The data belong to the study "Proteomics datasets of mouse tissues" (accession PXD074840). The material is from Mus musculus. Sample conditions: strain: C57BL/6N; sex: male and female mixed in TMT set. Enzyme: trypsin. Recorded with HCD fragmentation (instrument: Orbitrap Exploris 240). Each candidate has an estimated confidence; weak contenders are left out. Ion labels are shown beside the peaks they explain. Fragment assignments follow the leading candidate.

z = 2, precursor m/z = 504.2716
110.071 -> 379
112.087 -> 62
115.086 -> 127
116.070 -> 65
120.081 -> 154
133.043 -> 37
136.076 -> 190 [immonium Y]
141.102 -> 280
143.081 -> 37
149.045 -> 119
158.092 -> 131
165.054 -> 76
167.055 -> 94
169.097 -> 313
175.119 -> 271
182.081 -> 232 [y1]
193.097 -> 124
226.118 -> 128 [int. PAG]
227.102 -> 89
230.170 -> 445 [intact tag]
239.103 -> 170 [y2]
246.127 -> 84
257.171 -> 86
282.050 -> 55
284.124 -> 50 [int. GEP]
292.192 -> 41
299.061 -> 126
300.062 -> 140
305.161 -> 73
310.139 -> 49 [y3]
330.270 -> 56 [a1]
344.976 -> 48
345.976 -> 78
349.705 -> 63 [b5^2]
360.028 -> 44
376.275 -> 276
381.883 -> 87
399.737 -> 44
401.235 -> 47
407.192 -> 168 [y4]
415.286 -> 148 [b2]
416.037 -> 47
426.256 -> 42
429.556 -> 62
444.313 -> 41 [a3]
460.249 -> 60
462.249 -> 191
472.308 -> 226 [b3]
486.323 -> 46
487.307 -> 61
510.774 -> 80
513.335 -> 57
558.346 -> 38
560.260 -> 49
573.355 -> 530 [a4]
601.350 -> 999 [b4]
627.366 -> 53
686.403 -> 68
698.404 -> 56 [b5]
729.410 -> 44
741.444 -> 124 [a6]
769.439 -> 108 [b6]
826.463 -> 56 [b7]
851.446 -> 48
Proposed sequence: K[TMT6plex]GGEPAGY
How sure: leaning
Alternatives: n/a